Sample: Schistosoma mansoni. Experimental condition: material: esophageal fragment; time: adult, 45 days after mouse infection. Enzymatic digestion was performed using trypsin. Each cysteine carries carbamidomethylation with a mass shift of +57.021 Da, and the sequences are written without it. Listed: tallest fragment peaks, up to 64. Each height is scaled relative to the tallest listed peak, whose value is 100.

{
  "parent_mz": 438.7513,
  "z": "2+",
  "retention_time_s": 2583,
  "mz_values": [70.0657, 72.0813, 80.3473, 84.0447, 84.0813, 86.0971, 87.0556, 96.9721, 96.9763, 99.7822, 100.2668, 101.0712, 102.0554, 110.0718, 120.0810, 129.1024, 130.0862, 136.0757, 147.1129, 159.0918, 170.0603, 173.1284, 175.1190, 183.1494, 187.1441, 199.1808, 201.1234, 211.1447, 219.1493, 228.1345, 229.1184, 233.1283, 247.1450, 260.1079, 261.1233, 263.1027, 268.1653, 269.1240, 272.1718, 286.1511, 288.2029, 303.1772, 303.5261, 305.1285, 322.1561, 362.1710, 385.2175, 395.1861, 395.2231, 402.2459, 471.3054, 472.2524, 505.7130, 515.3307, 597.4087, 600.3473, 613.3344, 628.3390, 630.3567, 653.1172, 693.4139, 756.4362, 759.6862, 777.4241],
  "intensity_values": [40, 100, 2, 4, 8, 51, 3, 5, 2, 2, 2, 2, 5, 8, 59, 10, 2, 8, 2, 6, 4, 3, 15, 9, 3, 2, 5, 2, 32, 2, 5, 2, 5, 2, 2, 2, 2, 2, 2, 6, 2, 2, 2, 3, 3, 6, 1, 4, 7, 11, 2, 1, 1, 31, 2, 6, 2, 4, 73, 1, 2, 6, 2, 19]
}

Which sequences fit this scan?
VFDLVQR
Posterior probability: 99%

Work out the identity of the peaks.
V immonium: 72.0813
Q-NH3 immonium: 84.0447
L/I immonium: 86.0971
Q immonium: 101.0712
F immonium: 120.0810
y1: 175.1190
internal-DL-CO: 201.1234
a2: 219.1493
internal-VQ: 228.1345
internal-DL: 229.1184
b2: 247.1450
internal-FD: 263.1027
y2-NH3: 286.1511
y2: 303.1772
b3: 362.1710
y3-NH3: 385.2175
y3: 402.2459
y4: 515.3307
y5-NH3: 613.3344
y5: 630.3567
y6: 777.4241

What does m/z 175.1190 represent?
m/z 175.1190 is identified as y1, representing the last residue (R), charge 1+.